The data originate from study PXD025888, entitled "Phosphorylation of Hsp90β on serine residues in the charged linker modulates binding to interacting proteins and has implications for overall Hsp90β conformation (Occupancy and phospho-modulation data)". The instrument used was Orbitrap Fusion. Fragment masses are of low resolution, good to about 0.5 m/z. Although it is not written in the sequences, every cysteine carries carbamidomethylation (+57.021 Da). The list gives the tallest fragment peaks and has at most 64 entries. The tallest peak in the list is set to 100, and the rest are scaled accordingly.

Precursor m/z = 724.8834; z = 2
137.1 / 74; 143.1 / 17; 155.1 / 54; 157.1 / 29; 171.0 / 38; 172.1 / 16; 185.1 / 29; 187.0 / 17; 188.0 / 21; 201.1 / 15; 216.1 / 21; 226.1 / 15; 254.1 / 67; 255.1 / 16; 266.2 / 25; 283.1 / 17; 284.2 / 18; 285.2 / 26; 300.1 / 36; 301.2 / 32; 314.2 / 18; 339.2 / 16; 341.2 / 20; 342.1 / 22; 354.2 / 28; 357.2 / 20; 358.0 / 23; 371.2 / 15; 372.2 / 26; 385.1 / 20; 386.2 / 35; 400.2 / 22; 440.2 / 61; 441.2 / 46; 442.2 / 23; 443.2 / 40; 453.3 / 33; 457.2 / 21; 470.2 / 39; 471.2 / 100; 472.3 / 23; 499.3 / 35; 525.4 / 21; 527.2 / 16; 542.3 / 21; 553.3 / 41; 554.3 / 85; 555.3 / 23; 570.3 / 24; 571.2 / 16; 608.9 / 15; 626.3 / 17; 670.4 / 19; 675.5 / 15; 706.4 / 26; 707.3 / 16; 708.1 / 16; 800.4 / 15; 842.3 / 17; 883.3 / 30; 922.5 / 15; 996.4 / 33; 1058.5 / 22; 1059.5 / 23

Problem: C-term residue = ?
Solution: Lysine, i.e. K.

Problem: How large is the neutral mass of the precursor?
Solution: That works out to 1447.752 Da: (m/z − 1.00728) × 2.

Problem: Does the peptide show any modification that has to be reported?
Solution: Yes. Modification entry: a heavy SILAC label on K13.

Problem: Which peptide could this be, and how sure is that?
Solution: NTSSHVQELVAQK(+8.01)
Match confidence: very strong
Competing matches: none close

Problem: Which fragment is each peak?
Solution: 137.1 y1-H2O, 155.1 y1, 188.0 a2, 216.1 b2, 266.2 y2-NH3, 283.1 y2, 354.2 y3, 453.3 y4, 527.2 b5, 626.3 b6, 883.3 b8, 922.5 y8, 996.4 b9, 1059.5 y9

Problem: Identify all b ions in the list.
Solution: b2, b5, b6, b8 and b9.

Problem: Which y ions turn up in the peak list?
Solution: y1, y2, y3, y4, y8 and y9.